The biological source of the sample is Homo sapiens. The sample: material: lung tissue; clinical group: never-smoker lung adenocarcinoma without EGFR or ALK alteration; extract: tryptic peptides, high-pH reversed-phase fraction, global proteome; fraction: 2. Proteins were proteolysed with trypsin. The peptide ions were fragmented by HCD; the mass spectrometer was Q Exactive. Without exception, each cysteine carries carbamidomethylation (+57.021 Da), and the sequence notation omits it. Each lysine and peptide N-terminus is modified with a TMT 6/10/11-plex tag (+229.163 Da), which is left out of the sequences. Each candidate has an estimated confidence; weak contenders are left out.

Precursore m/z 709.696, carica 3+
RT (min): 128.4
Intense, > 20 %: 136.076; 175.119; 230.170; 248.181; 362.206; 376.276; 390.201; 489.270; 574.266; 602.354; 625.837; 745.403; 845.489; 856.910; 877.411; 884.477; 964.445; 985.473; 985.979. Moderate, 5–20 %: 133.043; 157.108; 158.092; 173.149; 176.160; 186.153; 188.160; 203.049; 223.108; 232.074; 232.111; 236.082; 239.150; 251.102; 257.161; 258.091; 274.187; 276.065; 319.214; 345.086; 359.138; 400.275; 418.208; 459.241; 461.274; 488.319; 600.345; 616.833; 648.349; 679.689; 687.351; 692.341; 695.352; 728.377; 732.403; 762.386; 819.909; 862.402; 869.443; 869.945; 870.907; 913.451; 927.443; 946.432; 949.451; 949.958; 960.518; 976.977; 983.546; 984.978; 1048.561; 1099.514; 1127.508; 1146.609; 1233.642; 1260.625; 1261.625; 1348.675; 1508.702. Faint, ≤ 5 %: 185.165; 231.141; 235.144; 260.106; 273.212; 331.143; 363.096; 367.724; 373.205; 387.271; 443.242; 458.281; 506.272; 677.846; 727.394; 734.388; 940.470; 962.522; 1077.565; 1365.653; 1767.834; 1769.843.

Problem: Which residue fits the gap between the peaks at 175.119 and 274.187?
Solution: Observed 99.068, residue mass 99.068, matched to valine (V).

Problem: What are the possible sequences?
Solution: CVICDSYVRPCTLVR (confidence 0.99)

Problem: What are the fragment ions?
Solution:
y1	175.119
y2	274.187
y3	387.271
y4	488.319
y5	648.349
y6	745.403
y6^2	373.205
y10^2	625.837
y13^2	819.909
y14^2	869.443
b1	390.201
b2	489.270
b3	602.354
b4	762.386
b5	877.411
b6	964.445
b7	1127.508
b12^2	870.907
b13^2	927.443
b14^2	976.977
y1-H2O	157.108
y1-NH3	158.092
y2-NH3	257.161
y6-H2O	727.394
y6-NH3	728.377
y7-NH3	884.477
y8-NH3	983.546
y9-NH3	1146.609
y10-NH3	1233.642
y10-H2O^2	616.833
y11-NH3	1348.675
y12-NH3	1508.702
b6-H2O	946.432
b9-NH3	1365.653
b12-NH3^2	862.402
a1	362.206
a2	461.274
a4	734.388
a7	1099.514
int SY-CO	223.108
int SY	251.102
int PC	258.091
int CD	276.065
int CDS-H2O	345.086
int PCT	359.138
int CDS	363.096
int SYVR	506.272
immonium C(cam)	133.043
immonium Y	136.076
cleaved tag	230.170
y14^2 M+1	869.945

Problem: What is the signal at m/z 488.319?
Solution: That's y4 at m/z 488.319, in other words the last 4 residues (TLVR), charge 1+.

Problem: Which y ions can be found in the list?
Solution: y1, y2, y3, y4, y5, y6, y10, y13 and y14.

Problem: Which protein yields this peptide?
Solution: PHD finger-like domain-containing protein 5A (PHF5A, Q7RTV0), residues 30 to 44.

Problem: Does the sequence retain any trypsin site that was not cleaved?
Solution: Zero missed sites.